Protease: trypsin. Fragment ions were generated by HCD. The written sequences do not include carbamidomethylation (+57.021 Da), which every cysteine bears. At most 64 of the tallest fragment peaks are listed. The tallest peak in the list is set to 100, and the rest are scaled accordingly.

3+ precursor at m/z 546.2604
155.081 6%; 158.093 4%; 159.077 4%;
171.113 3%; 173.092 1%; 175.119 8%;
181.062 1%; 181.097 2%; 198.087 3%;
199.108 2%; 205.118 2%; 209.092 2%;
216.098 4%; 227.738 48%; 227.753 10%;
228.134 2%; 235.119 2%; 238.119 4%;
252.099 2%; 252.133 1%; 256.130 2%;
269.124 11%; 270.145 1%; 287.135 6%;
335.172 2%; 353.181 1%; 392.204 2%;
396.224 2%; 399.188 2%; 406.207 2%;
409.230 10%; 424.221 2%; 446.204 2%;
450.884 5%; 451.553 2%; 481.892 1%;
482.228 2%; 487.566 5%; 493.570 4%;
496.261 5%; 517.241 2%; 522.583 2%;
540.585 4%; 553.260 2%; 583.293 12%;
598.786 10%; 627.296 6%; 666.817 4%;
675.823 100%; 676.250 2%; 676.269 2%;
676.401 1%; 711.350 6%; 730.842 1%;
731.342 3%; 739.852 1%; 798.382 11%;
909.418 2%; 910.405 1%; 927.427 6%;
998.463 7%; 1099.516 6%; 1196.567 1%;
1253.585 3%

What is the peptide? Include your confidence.
ASQPGPTAESQSSPHR
Match probability: 0.99

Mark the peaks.
155.081 (int(PG)); 158.093 (y1-NH3+); 159.077 (b2+); 171.113 (int(PT-CO)); 173.092 (int(TA)); 175.119 (y1+); 181.097 (int(PT-H2O)); 198.087 (int(SQ-H2O)); 199.108 (int(PT)); 205.118 (y3++); 216.098 (int(SQ)); 235.119 (int(PH)); 238.119 (int(GPT-H2O)); 252.133 (int(PGP)); 256.130 (int(GPT)); 269.124 (b3-H2O+); 270.145 (int(PTA)); 287.135 (b3+); 353.181 (int(PGPT)); 392.204 (y3-NH3+); 399.188 (int(PTAE)); 409.230 (y3+); 424.221 (int(PGPTA)); 450.884 (y13+++); 493.570 (y14+++); 496.261 (y4+); 522.583 (y15+++); 540.585 (precursor-NH3+++); 553.260 (int(PGPTAE)); 583.293 (y5+); 598.786 (y11++); 627.296 (y12++); 666.817 (y13-H2O++); 675.823 (y13++); 711.350 (y6+); 730.842 (y14-H2O++); 731.342 (y14-NH3++); 739.852 (y14++); 798.382 (y7+); 909.418 (y8-H2O+); 910.405 (y8-NH3+); 927.427 (y8+); 998.463 (y9+); 1099.516 (y10+); 1196.567 (y11+); 1253.585 (y12+)